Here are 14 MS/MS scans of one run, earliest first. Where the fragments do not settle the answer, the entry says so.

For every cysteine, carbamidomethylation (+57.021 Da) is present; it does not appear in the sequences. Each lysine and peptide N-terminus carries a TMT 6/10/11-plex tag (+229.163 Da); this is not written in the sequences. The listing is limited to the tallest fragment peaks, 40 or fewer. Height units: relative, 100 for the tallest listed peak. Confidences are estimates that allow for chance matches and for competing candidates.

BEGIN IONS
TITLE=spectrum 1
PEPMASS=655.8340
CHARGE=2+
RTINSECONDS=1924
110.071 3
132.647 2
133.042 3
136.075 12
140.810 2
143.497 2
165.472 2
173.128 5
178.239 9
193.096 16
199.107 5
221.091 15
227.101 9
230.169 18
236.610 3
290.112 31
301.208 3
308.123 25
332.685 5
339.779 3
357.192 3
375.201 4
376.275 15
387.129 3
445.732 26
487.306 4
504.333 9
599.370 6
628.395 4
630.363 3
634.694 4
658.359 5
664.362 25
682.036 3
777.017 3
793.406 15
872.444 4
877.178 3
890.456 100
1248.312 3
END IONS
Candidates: unassigned

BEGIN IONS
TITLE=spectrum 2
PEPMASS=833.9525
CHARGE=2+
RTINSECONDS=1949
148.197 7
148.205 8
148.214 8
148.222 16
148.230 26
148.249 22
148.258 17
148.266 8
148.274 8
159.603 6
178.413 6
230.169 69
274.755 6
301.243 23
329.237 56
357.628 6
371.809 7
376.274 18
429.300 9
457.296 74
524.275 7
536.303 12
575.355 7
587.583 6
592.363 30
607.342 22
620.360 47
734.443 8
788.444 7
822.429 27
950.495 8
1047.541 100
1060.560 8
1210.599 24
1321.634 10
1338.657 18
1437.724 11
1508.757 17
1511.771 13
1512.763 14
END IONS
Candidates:
1. VQYPQSQACK, 0.99
Mods: only the fixed ones
Explained peaks:
* 230.169 = tag ion
* 301.243 = a1+
* 329.237 = b1+
* 376.274 = y1+
* 429.300 = a2+
* 457.296 = b2+
* 524.275 = y7++
* 536.303 = y2+
* 592.363 = a3+
* 607.342 = y3+
* 620.360 = b3+
* 822.429 = y5+
* 950.495 = y6+
* 1047.541 = y7+
* 1060.560 = b7+
* 1210.599 = y8+
* 1321.634 = y9-NH3+
* 1338.657 = y9+

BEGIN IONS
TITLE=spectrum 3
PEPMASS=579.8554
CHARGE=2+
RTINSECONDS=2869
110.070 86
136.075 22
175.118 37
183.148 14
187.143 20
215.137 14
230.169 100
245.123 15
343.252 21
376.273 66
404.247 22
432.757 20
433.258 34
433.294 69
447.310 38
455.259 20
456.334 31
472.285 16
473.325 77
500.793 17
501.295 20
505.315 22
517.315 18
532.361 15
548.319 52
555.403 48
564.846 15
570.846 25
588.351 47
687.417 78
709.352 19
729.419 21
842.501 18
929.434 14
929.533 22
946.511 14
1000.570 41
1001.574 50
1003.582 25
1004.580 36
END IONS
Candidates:
1. SISAVPISR, 0.99
Mods: only the fixed ones
Explained peaks:
* 175.118 = y1+
* 230.169 = tag ion
* 245.123 = y2-NH3+
* 455.259 = y4-NH3+
* 472.285 = y4+
* 517.315 = b3+
* 570.846 = p-H2O++
* 588.351 = b4+
* 687.417 = b5+
* 729.419 = y7+
* 842.501 = y8+

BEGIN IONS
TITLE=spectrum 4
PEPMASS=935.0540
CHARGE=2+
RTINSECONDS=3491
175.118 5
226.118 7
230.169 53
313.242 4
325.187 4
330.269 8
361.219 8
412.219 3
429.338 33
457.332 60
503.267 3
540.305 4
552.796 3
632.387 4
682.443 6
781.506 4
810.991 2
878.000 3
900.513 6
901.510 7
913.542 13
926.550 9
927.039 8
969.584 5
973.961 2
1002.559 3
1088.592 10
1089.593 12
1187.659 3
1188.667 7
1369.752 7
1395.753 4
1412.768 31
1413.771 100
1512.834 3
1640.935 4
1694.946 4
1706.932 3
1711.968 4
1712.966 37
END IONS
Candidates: unknown

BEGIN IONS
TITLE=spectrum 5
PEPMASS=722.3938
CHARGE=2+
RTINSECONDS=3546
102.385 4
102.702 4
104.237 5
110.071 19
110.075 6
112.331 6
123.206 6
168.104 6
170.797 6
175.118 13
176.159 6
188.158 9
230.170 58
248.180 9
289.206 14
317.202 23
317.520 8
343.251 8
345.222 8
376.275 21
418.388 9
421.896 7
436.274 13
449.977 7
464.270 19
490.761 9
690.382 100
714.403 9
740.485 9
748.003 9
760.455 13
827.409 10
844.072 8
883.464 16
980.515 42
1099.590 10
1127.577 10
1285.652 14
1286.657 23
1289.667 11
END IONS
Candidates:
1. SFPPPGSAEGLR, 0.90
Mods: only the fixed ones
Explained peaks:
* 175.118 = y1+
* 230.170 = tag ion
* 289.206 = a1+
* 317.202 = b1+
* 345.222 = y3+
* 436.274 = a2+
* 464.270 = b2+
* 490.761 = y10++
* 883.464 = y9+
* 980.515 = y10+
* 1127.577 = y11+

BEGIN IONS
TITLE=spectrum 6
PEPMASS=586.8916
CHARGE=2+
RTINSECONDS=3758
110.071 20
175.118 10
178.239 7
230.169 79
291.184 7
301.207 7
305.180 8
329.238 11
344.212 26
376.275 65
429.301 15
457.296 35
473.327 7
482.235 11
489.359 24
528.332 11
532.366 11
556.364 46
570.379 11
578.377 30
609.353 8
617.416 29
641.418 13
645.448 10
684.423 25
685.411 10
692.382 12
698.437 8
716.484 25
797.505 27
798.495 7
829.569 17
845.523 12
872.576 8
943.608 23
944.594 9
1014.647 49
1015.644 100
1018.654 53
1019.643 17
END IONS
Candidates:
1. AVQIGVK, 0.60
2. something unlisted, 0.40
Explained peaks:
* 230.169 = tag ion
* 301.207 = b1+
* 376.275 = y1+
* 528.332 = b3+
* 532.366 = y3+
* 578.377 = p-NH3++
* 641.418 = b4+
* 645.448 = y4+
* 698.437 = b5+
* 797.505 = b6+
* 872.576 = y6+

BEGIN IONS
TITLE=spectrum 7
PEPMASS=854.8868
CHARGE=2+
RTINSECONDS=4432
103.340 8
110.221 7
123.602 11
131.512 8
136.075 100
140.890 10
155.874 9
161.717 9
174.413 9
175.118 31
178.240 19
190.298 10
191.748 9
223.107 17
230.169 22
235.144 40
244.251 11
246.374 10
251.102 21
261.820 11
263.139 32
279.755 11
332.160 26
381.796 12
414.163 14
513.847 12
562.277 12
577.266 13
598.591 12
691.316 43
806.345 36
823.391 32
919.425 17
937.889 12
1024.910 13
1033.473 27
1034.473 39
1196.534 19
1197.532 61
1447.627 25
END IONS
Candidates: no confident match

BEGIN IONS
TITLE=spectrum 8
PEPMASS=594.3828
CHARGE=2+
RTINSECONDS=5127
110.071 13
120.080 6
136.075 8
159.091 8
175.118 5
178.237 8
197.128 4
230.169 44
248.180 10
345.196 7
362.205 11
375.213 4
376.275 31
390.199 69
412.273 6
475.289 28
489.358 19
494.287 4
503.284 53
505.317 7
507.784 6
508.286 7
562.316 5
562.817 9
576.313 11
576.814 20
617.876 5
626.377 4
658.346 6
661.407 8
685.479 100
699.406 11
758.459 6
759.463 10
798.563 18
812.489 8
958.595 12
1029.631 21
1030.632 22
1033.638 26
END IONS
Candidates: no confident match

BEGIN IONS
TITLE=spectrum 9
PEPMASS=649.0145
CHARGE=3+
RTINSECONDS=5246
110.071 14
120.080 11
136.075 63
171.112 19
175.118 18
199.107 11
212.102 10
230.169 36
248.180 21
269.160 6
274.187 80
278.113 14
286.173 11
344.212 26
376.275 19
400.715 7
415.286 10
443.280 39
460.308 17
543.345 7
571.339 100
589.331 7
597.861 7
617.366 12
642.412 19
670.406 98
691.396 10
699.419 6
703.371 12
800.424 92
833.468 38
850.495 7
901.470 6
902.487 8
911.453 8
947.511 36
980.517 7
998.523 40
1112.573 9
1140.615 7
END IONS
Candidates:
1. NVQVYNPTPNSLDVR, 0.99
Mods: only the fixed ones
Explained peaks:
* 136.075 = imm Y
* 171.112 = int(PT-CO)
* 175.118 = y1+
* 199.107 = int(PT)
* 212.102 = int(NP)
* 230.169 = tag ion
* 274.187 = y2+
* 278.113 = int(YN)
* 344.212 = b1+
* 400.715 = y7++
* 415.286 = a2+
* 443.280 = b2+
* 543.345 = a3+
* 571.339 = b3+
* 589.331 = y5+
* 642.412 = a4+
* 670.406 = b4+
* 703.371 = y6+
* 800.424 = y7+
* 833.468 = b5+
* 901.470 = y8+
* 947.511 = b6+
* 980.517 = y9-H2O+
* 998.523 = y9+
* 1112.573 = y10+

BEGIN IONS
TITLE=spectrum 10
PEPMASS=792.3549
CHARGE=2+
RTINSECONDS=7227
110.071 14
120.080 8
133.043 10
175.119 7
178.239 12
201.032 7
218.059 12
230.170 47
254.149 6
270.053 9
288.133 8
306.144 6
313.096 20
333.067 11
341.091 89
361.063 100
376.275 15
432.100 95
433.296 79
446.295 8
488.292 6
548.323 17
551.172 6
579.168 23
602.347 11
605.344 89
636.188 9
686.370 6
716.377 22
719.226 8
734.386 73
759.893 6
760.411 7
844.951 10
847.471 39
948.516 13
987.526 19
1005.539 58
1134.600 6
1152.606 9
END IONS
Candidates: no confident match

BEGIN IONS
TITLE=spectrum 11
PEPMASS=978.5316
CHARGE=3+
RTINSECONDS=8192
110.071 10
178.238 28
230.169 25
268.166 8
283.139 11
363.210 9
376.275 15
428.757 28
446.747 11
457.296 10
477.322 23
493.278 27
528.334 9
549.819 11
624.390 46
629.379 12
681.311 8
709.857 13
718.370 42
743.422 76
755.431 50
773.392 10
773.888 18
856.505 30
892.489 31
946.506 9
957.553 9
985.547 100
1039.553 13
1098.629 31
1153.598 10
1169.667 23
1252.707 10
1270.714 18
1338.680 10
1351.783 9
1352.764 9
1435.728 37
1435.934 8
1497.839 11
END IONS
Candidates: not identified
A peptide near this m/z would explain some peaks: LNATNIELATVQPGQNFHMFTK (3+, m/z 978.20): y1+ 376.275, b2+ 457.296, y2+ 477.322, b3+ 528.334, y3+ 624.390, b4+ 629.379, b5+ 743.422, y4+ 755.431, b6+ 856.505, y5+ 892.489, b7+ 985.547, y6+ 1039.553, b8+ 1098.629, y7+ 1153.598, b9+ 1169.667, b10+ 1270.714, y9+ 1338.680, y10+ 1435.728, b12+ 1497.839

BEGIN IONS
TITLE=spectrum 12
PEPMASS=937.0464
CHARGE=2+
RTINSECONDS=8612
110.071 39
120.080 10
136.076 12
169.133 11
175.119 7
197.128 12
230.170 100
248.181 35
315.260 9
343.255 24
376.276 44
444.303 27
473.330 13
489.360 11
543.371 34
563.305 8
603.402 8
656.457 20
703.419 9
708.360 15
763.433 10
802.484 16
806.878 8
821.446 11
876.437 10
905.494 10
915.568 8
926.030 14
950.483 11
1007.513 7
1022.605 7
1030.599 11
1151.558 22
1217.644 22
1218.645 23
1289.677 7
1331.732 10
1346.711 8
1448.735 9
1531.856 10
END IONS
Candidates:
1. LTVLPDELCNLK, 0.99
Mods: only the fixed ones
Explained peaks:
* 230.170 = tag ion
* 315.260 = a1+
* 343.255 = b1+
* 376.276 = y1+
* 444.303 = b2+
* 489.360 = y2+
* 543.371 = b3+
* 603.402 = y3+
* 656.457 = b4+
* 763.433 = y4+
* 1217.644 = y8+
* 1218.645 = y8+ iso1

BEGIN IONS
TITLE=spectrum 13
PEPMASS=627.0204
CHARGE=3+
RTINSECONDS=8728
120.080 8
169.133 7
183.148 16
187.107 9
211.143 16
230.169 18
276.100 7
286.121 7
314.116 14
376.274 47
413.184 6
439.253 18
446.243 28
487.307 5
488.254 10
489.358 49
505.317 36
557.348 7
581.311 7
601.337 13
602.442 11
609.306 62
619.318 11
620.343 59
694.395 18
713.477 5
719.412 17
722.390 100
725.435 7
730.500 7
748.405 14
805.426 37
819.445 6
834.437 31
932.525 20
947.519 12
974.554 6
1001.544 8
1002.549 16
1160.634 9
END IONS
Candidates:
1. TDYIPLLDVDEK, 0.99
Mods: only the fixed ones
Explained peaks:
* 183.148 = int(IP-CO)
* 211.143 = int(IP)
* 230.169 = tag ion
* 376.274 = y1+
* 439.253 = int(PLLD)
* 446.243 = b2+
* 487.307 = y2-H2O+
* 505.317 = y2+
* 581.311 = a3+
* 609.306 = b3+
* 620.343 = y3+
* 694.395 = a4+
* 719.412 = y4+
* 722.390 = b4+
* 819.445 = b5+
* 834.437 = y5+
* 932.525 = b6+
* 947.519 = y6+
* 1160.634 = b8+

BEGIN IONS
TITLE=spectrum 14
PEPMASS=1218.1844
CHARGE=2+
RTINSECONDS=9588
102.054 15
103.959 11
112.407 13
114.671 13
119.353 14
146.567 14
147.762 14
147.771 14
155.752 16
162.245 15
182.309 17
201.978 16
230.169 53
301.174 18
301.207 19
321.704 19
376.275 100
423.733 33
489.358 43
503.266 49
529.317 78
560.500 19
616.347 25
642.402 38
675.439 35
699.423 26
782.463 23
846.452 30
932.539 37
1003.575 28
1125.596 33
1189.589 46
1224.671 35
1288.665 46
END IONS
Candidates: unassigned

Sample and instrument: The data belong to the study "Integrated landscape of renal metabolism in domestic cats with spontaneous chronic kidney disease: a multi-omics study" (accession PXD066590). Sampled organism(s): Felis catus. Experimental condition: material: kidney cortex. For digestion, trypsin was used. Instrument = Orbitrap Fusion Lumos.